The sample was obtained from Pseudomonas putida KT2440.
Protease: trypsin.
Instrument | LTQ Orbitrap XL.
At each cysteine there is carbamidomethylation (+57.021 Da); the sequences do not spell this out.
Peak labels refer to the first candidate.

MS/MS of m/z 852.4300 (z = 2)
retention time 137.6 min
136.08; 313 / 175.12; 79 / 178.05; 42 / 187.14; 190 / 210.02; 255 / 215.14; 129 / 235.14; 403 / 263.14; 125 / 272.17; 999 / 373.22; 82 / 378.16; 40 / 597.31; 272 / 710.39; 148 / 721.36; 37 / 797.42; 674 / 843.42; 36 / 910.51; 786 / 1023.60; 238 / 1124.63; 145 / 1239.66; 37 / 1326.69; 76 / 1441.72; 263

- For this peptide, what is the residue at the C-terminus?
  R, that is, arginine.

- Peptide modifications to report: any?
  None.

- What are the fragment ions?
  136.08 = immonium Y | 175.12 = y1 | 187.14 = internal TI-CO | 215.14 = internal TI | 235.14 = a2 | 263.14 = b2 | 272.17 = y2 | 373.22 = y3 | 378.16 = b3 | 597.31 = y5 | 710.39 = y6 | 721.36 = y13²⁺ | 797.42 = y7 | 843.42 = precursor-H2O²⁺ | 910.51 = y8 | 1023.60 = y9 | 1124.63 = y10 | 1239.66 = y11 | 1326.69 = y12 | 1441.72 = y13

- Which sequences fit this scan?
  VYDSDTILSLSHTPR 0.99

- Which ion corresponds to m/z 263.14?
  m/z 263.14 is identified as b2, representing the first 2 residues (VY), charge 1+.

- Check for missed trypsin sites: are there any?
  It has none.